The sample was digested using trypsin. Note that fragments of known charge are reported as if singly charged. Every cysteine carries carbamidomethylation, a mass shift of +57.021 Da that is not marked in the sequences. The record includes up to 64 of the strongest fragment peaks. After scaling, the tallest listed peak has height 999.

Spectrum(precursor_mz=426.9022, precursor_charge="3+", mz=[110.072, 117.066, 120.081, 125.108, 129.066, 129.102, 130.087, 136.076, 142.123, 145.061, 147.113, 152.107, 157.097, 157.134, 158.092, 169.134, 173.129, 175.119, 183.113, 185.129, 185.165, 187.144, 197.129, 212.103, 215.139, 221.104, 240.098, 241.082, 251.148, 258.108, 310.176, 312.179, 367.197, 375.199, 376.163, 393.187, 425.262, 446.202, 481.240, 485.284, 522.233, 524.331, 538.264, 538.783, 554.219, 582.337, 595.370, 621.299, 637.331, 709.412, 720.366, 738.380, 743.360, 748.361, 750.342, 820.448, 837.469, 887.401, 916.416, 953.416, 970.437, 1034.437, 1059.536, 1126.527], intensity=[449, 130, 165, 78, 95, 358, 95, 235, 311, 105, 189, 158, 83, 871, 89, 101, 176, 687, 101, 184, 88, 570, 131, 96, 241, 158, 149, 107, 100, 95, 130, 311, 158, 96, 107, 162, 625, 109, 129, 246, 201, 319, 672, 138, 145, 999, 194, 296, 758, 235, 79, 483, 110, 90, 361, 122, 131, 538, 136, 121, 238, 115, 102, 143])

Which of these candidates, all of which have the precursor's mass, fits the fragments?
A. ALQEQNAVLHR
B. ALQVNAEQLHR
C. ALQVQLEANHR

It is A, ALQEQNAVLHR.

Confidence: firm
Peak identities: 175.119: y1; 312.179: y2; 425.262: y3; 524.331: y4; 595.370: y5; 709.412: y6; 837.469: y7; 185.129: b2; 158.092: y1-17; 820.448: y7-17; 538.783: y9-18(2+); 157.134: a2; 110.072: H immonium